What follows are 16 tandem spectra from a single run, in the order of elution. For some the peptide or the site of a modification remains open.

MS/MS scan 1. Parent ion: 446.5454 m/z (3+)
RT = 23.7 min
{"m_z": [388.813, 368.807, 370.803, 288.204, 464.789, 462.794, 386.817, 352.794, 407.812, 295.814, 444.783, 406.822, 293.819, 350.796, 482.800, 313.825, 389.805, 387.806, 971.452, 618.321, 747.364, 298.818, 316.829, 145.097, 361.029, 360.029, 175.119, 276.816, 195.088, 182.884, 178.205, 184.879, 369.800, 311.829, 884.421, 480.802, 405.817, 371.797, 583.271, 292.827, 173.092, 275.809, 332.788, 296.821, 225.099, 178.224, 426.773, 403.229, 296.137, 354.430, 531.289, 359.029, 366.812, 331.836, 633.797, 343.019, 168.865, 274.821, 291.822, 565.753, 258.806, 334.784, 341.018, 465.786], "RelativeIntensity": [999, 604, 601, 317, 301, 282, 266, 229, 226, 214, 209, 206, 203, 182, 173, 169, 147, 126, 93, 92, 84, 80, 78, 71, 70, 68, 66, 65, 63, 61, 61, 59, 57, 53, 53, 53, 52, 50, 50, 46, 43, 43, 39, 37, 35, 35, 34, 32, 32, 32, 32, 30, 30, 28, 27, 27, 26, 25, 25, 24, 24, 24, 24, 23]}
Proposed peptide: ATGHSHESQDLR, 90%
Peak labels: a2 = 145.097 | b2 = 173.092 | y1 = 175.119 | y2 = 288.204 | b6++ = 296.137 | y3 = 403.229 | y4 = 531.289 | y10++ = 583.271 | y5 = 618.321 | y11++ = 633.797 | y6 = 747.364 | y7 = 884.421 | y8 = 971.452

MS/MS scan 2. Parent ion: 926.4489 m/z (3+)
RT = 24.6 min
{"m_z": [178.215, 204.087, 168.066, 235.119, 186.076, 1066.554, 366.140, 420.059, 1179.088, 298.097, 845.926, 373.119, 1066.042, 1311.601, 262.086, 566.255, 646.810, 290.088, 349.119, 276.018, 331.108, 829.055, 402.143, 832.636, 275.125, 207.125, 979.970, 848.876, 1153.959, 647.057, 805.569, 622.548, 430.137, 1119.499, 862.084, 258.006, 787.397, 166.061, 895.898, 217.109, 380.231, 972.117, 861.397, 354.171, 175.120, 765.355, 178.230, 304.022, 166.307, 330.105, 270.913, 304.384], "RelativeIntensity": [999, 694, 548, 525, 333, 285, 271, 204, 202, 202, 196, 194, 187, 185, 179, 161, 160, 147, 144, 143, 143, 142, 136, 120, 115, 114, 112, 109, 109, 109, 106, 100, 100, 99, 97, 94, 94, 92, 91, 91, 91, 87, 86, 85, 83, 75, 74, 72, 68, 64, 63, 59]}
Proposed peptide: TC(cam)SAPEPSQKPPGKPC(cam)PGPAYEHRK at M+1, 90%
Peak labels: b2 = 262.086 | b3-H2O = 331.108 | b3 = 349.119 | b4-H2O = 402.143 | y15++ = 845.926 | y19++ = 1066.042 | y21++ = 1179.088 | y11 = 1311.601

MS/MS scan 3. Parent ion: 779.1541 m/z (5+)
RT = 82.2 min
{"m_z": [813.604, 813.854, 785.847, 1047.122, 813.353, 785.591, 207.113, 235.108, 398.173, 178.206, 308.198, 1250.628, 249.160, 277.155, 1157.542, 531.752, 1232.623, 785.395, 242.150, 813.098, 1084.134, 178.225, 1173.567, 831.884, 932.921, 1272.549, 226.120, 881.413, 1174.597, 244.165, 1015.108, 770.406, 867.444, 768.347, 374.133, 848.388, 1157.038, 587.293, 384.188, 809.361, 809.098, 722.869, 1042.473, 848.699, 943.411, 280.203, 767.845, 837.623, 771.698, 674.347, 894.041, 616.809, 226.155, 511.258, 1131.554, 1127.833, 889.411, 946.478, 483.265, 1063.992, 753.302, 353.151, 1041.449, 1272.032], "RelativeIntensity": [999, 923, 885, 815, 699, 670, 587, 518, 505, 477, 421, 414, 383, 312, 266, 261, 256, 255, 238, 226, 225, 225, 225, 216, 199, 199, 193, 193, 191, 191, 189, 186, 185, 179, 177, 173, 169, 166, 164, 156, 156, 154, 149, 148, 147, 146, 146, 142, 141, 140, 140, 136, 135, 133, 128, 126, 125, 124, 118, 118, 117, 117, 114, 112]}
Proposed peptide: YAYLLQPSQFHGEAC(cam)NFSDKEVEDC(cam)VTNRPC(cam)R at M+1, 90%
Peak labels: a2 = 207.113 | b2 = 235.108 | b3 = 398.173 | a4 = 483.265 | b4 = 511.258 | y8++ = 531.752 | y12++ = 767.845 | y12++ isotope = 768.347 | y6-H2O = 785.395 | y13++ = 831.884 | y14++ = 889.411 | y15++ = 932.921 | y26+++ = 1047.122 | y21++ = 1272.032

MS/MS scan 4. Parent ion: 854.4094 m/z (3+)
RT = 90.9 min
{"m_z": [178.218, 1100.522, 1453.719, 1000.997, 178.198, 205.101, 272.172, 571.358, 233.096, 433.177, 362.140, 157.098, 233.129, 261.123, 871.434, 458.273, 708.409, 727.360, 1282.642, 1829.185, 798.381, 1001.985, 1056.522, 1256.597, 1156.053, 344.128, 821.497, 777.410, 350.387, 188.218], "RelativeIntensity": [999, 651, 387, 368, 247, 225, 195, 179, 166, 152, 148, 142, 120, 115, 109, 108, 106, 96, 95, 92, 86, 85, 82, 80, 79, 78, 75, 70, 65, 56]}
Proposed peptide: TMEAQPYSTVGNSN(-nh3)NYLHLSVPR, 30% or TMEAQPYSTVGNSNN(-nh3)YLHLSVPR, 30% or TMEAQPYSTVGN(-nh3)SNNYLHLSVPR, 15% or none of these, 25%
Peak labels under the best match: internal VG = 157.098 | a2 = 205.101 | b2 = 233.096 | internal PY-CO = 233.129 | internal PY = 261.123 | y2 = 272.172 | b3-H2O = 344.128 | b3 = 362.140 | b4 = 433.177 | y4 = 458.273 | y5 = 571.358 | y6 = 708.409 | y13++ = 727.360 | y7 = 821.497 | y18++ = 1000.997 | y19-NH3++ = 1056.522 | y21-H2O++ = 1156.053 | y11 = 1282.642 | y13 = 1453.719

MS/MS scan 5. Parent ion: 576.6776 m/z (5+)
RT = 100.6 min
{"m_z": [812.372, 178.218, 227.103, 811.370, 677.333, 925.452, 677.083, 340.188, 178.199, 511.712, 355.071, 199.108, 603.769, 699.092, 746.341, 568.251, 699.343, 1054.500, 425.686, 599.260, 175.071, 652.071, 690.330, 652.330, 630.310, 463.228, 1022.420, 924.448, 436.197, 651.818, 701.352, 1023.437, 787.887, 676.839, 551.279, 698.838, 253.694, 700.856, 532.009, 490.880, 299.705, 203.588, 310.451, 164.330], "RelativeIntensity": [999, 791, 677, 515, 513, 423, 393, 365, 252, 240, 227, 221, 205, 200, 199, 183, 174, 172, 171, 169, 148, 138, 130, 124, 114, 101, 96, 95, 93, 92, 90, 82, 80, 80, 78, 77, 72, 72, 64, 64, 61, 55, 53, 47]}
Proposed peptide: SSTSPDRIFFHLN(deam)AVALGDGGHYTC(cam)R, 80% or none of these, 20%
Peak labels: b2 = 175.071 | y7++ = 425.686 | y3 = 436.197 | y9++ = 511.712 | y10++ = 568.251 | y4 = 599.260 | y11++ = 603.769 | b19+++ = 677.333 | y14++ = 746.341 | b14++ = 787.887 | y9 = 1022.420

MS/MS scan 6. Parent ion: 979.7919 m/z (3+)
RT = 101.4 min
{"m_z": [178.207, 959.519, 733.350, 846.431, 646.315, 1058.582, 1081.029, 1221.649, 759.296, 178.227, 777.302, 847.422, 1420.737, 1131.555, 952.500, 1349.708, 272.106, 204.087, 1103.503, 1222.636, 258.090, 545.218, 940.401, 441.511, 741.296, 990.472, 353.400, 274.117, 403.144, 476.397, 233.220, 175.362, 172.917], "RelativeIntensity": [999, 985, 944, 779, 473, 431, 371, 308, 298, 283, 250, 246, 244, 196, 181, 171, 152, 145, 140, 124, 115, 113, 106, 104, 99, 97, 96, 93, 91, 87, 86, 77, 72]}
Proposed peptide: C(pyrocam)KSWMTPC(cam)PEEKAQYVLISPEASSR, 75% or none of these, 25%
Peak labels: internal PC(cam) = 258.090 | b2 = 272.106 | internal SW = 274.117 | b4 = 545.218 | y6 = 646.315 | y7 = 733.350 | b6-H2O = 759.296 | b6 = 777.302 | y8 = 846.431 | b15++ = 940.401 | y17++ = 952.500 | y9 = 959.519 | y10 = 1058.582 | y19++ = 1081.029 | y20++ = 1131.555 | y11 = 1221.649 | y12 = 1349.708 | y13 = 1420.737

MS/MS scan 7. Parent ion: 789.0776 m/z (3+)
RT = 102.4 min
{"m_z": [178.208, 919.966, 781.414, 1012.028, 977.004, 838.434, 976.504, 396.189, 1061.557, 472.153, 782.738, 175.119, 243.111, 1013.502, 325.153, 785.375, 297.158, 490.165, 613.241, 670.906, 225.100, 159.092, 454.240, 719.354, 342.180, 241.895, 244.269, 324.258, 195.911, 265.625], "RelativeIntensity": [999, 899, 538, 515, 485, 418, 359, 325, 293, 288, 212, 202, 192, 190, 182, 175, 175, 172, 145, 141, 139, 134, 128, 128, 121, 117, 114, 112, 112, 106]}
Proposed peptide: QNVAIYNPSMGVSVLAPYRER at M+1, 90%
Peak labels: y1 = 175.119 | b2-H2O = 225.100 | b2 = 243.111 | b3-NH3 = 325.153 | b3 = 342.180 | b4-NH3 = 396.189 | y14++ = 781.414 | precursor-H2O+++ = 782.738 | y15++ = 838.434 | y16++ = 919.966 | y17++ = 976.504 | y17++ isotope = 977.004 | y18++ = 1012.028 | y19++ = 1061.557

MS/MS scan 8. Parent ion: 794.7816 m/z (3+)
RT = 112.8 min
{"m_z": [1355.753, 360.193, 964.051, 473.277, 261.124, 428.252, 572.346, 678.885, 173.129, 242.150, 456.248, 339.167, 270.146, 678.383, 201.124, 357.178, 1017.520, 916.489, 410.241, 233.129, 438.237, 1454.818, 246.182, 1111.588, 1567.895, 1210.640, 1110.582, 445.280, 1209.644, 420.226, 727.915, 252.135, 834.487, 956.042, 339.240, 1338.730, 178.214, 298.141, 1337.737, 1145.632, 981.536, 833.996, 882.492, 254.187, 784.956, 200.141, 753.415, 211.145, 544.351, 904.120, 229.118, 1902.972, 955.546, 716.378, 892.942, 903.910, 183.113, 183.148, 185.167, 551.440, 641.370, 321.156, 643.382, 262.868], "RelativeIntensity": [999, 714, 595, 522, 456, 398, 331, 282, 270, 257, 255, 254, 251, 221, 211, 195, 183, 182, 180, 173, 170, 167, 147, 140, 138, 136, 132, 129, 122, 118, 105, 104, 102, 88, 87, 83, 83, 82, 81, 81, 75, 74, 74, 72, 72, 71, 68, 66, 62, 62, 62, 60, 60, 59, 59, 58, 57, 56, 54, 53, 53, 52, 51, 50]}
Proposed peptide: S(-h2o)SLSVPYVIVPLKTGQQEVEVK, 40% or SS(-h2o)LSVPYVIVPLKTGQQEVEVK, 40% or none of these, 20%
Peak labels under the best match: internal SL-CO = 173.129 | internal SL-H2O = 183.113 | internal PL-CO = 183.148 | internal SL = 201.124 | internal PL = 211.145 | internal EV = 229.118 | internal PY-CO = 233.129 | a3 = 242.150 | y2 = 246.182 | b3-H2O = 252.135 | internal PY = 261.124 | b3 = 270.146 | b4-H2O = 339.167 | internal PLK = 339.240 | b4 = 357.178 | internal VPY = 360.193 | a5 = 428.252 | b5-H2O = 438.237 | b5 = 456.248 | internal PYVI = 473.277 | internal PYVIV = 572.346 | y12++ = 678.383 | y12++ isotope = 678.885 | y13++ = 727.915 | y15++ = 833.996 | y8 = 916.489 | y17-NH3++ = 955.546 | y17-NH3++ isotope = 956.042 | y17++ = 964.051 | y9 = 1017.520 | y10 = 1145.632 | y12-H2O = 1337.737 | y12-NH3 = 1338.730 | y12 = 1355.753 | y13 = 1454.818 | y14 = 1567.895

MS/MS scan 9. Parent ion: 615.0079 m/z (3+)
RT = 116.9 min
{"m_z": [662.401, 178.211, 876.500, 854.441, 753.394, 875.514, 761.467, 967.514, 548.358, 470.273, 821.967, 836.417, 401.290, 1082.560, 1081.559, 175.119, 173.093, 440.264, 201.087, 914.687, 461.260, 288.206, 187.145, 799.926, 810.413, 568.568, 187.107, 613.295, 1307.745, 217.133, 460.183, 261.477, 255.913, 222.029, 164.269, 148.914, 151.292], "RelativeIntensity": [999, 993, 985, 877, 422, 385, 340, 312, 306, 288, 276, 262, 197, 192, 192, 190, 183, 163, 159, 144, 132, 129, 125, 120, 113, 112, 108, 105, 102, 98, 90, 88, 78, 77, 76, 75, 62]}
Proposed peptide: AELRPGETLN(deam)VNFLLR, 98%
Peak labels: a2 = 173.093 | y1 = 175.119 | b2 = 201.087 | y2 = 288.206 | y3 = 401.290 | b4 = 470.273 | y4 = 548.358 | y5 = 662.401 | b7 = 753.394 | y6 = 761.467 | y14++ = 821.967 | b8-H2O = 836.417 | b8 = 854.441 | y7 = 876.500 | b9 = 967.514 | b10 = 1082.560

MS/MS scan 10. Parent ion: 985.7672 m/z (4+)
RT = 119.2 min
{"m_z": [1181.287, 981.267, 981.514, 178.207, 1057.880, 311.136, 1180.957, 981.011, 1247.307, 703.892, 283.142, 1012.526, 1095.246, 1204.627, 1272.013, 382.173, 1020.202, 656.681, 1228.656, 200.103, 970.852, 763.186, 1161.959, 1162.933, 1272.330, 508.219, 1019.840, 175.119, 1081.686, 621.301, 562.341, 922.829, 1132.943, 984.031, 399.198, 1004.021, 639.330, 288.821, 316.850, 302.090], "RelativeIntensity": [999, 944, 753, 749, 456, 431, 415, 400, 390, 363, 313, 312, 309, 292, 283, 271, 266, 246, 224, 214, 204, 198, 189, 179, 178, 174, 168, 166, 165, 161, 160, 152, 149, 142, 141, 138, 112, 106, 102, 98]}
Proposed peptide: QAGAAGSLLNFGSGVLSSGQLGPPGPPDAPDRAALHPFRR at M+1, 90%
Peak labels: y1 = 175.119 | b2 = 200.103 | b4-NH3 = 311.136 | b5-NH3 = 382.173 | b5 = 399.198 | y9++ = 562.341 | y12++ = 703.892 | precursor-H2O++++ = 981.011 | precursor-NH3++++ = 981.267 | precursor-NH3++++ isotope = 981.514 | y18++ = 984.031 | y19-NH3++ = 1004.021 | y19++ = 1012.526 | y32+++ = 1095.246 | y33+++ = 1132.943 | y34+++ = 1161.959 | y35+++ = 1180.957 | y35+++ isotope = 1181.287 | y36+++ = 1204.627 | y38+++ = 1247.307

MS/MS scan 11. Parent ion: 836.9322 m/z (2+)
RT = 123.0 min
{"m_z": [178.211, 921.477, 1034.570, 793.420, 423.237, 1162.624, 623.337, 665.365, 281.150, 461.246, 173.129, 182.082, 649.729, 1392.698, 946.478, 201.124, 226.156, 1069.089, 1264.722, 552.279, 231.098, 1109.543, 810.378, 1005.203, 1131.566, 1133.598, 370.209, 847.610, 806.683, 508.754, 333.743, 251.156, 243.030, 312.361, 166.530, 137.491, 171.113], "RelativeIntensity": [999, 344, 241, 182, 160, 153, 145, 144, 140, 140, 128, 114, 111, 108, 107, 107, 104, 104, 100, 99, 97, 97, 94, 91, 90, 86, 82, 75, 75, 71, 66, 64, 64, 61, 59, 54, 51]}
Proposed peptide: HLDSVLQQLQTEVY, 99%
Peak labels: y1 = 182.082 | y2 = 281.150 | internal LQQ = 370.209 | b8++ = 461.246 | b5 = 552.279 | b11-H2O++ = 623.337 | b6 = 665.365 | b7 = 793.420 | b8 = 921.477 | b9 = 1034.570 | b10 = 1162.624 | b12 = 1392.698

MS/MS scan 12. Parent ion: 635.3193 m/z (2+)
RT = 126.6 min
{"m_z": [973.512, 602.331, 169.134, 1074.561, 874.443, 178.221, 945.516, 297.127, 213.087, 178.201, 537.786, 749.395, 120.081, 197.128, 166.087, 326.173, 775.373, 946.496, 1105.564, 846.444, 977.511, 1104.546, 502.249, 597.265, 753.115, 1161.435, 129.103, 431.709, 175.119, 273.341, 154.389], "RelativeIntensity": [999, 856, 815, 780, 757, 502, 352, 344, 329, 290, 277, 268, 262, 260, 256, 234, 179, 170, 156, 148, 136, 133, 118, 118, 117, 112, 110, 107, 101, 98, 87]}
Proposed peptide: NIDREFVVMF, 80% or none of these, 20%
Peak labels: immonium F = 120.081 | y1 = 166.087 | y2 = 297.127 | b6 = 775.373 | a7 = 846.444 | b7 = 874.443 | a8 = 945.516 | b8 = 973.512 | b9 = 1104.546

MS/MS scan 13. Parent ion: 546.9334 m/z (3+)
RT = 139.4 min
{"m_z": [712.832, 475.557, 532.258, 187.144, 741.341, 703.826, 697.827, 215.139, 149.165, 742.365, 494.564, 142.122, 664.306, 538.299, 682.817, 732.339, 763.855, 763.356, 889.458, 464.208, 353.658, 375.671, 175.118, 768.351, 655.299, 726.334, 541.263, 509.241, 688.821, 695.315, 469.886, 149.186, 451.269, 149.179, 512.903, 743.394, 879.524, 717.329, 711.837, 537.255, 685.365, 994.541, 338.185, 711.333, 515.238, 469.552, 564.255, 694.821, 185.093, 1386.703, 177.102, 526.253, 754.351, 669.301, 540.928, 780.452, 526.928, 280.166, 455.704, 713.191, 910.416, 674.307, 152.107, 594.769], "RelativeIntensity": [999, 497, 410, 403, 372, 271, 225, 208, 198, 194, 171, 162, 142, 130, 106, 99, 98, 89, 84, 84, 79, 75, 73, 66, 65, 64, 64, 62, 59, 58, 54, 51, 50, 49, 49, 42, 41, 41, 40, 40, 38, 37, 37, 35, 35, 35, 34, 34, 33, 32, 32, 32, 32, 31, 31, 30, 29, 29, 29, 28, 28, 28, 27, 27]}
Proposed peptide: ITPSLAEFGFSLYR with a calcium ion in place of two protons (+37.947 Da) (unlocalised), 90%
Peak labels: y1 = 175.118 | internal PS = 185.093 | a2 = 187.144 | b2 = 215.139 | y2 = 338.185 | y3 = 451.269 | y12+++ = 475.557 | y13+++ = 509.241 | y4 = 538.299 | precursor-H2O+++ = 540.928 | precursor-NH3+++ = 541.263 | y9++ = 564.255 | y11-H2O++ = 655.299 | y11++ = 664.306 | y5 = 685.365 | y12-H2O++ = 703.826 | y12++ = 712.832 | y13-H2O++ = 754.351 | y13++ = 763.356 | y13++ isotope = 763.855 | y7 = 889.458

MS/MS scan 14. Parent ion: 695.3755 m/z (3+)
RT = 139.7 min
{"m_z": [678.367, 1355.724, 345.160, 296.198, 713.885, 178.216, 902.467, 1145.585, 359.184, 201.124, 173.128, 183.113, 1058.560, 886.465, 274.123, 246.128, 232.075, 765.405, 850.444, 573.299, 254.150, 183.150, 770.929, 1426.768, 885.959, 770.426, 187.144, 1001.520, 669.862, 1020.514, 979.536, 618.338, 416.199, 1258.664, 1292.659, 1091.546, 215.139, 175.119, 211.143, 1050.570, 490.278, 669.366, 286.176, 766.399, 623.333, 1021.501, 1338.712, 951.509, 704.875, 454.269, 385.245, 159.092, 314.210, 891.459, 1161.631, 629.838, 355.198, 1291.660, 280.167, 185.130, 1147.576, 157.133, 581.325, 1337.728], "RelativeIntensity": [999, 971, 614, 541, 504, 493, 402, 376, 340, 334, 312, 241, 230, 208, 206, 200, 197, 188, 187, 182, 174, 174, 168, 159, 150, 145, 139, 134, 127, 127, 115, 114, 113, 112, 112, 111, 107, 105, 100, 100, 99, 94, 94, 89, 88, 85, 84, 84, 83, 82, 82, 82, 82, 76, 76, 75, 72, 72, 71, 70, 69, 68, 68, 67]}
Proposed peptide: VTLAC(cam)LAPLSGVHFQLW(ox)R, 75% or none of these, 25%
Peak labels: internal LA-CO = 157.133 | immonium W = 159.092 | a2 = 173.128 | y1 = 175.119 | b2-H2O = 183.113 | internal PL-CO = 183.150 | internal LA = 185.130 | internal TL-CO = 187.144 | b2 = 201.124 | internal PL = 211.143 | internal TL = 215.139 | internal AC(cam) = 232.075 | internal C(cam)L-CO = 246.128 | internal C(cam)L = 274.123 | internal TLA = 286.176 | b3-H2O = 296.198 | b3 = 314.210 | internal LAC(cam) = 345.160 | internal PLSG = 355.198 | y2-H2O = 359.184 | b4 = 385.245 | internal AC(cam)LA = 416.199 | internal PLSGV = 454.269 | y3 = 490.278 | y9++ = 573.299 | y4 = 618.338 | y10++ = 629.838 | y11-H2O++ = 669.366 | y11-NH3++ = 669.862 | y11++ = 678.367 | y12-H2O++ = 704.875 | y12++ = 713.885 | y5 = 765.405 | y13++ = 770.426 | y13++ isotope = 770.929 | y14++ = 850.444 | y15++ = 885.959 | y15++ isotope = 886.465 | y6 = 902.467 | y7 = 1001.520 | y8 = 1058.560 | y9 = 1145.585 | y10 = 1258.664 | y11-H2O = 1337.728 | y11-NH3 = 1338.712 | y11 = 1355.724 | y12 = 1426.768

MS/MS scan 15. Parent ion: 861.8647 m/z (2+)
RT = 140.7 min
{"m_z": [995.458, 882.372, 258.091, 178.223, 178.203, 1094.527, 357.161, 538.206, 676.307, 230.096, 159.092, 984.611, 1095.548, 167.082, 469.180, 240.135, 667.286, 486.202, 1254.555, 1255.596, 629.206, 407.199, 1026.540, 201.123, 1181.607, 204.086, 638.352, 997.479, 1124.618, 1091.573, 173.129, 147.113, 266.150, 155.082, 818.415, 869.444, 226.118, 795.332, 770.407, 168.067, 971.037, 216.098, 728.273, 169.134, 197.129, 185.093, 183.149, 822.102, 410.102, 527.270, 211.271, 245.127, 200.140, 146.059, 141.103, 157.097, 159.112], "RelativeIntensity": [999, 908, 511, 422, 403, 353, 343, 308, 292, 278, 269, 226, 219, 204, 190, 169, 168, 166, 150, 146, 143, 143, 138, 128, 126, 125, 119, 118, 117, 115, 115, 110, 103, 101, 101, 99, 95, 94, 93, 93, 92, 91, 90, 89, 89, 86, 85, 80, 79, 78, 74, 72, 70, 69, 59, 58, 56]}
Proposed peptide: C(pyrocam)LDPC(cam)VISQEMMEK, 70% or none of these, 30%
Peak labels: y1 = 147.113 | internal PC(cam)V = 357.161 | y3 = 407.199 | b4 = 469.180 | internal LDPC(cam) = 486.202 | b5 = 629.206 | y5 = 667.286 | y11++ = 676.307 | b6 = 728.273 | y6 = 795.332 | y7 = 882.372 | y8 = 995.458 | y9 = 1094.527 | y10 = 1254.555

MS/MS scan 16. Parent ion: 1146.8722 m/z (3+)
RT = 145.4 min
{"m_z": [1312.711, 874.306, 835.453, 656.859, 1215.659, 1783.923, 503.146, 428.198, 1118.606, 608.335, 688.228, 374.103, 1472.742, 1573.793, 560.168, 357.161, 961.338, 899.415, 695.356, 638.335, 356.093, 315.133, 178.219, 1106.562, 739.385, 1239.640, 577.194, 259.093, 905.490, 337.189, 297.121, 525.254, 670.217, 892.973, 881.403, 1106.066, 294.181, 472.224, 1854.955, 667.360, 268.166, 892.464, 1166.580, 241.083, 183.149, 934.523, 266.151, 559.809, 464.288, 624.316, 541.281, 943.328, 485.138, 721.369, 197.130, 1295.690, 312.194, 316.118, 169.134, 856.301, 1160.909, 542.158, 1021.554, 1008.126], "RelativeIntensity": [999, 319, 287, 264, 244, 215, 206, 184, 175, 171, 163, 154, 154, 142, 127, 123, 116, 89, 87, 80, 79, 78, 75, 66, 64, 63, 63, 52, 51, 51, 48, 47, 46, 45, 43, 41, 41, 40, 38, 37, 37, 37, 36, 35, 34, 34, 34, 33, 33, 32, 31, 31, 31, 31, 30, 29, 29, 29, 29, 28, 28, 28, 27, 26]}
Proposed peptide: C(pyrocam)TEEGQWSPGIPVC(cam)APITC(cam)PPPSVPMFATLR, 70% or none of these, 30%
Peak labels: internal PV-CO = 169.134 | internal PV = 197.130 | internal EE-H2O = 241.083 | internal EE = 259.093 | internal PGI = 268.166 | internal PIT-H2O = 294.181 | internal EGQ-H2O = 297.121 | internal PIT = 312.194 | internal EGQ = 315.133 | internal EEG = 316.118 | b3-H2O = 356.093 | internal PVC(cam) = 357.161 | b3 = 374.103 | internal WSPG = 428.198 | internal PGIPV = 464.288 | internal PITC(cam) = 472.224 | b4-H2O = 485.138 | b4 = 503.146 | internal PVC(cam)AP = 525.254 | b5-H2O = 542.158 | y10++ = 559.809 | b5 = 560.168 | y11++ = 608.335 | internal PGIPVC(cam) = 624.316 | internal PVC(cam)API = 638.335 | y12++ = 656.859 | b6-H2O = 670.217 | b6 = 688.228 | y6-NH3 = 721.369 | y7 = 835.453 | b7-H2O = 856.301 | b7 = 874.306 | y16++ = 892.464 | y16++ isotope = 892.973 | y8 = 934.523 | b8-H2O = 943.328 | b8 = 961.338 | y9 = 1021.554 | y20++ = 1106.066 | y20++ isotope = 1106.562 | y10 = 1118.606 | y11 = 1215.659 | y23++ = 1239.640 | y12-NH3 = 1295.690 | y12 = 1312.711 | y13 = 1472.742 | y14 = 1573.793 | y16 = 1783.923 | y17 = 1854.955

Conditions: Organism: Macaca mulatta. Protease for the digest: trypsin. For these measurements the instrument was Orbitrap Fusion Lumos and fragmentation was done by HCD.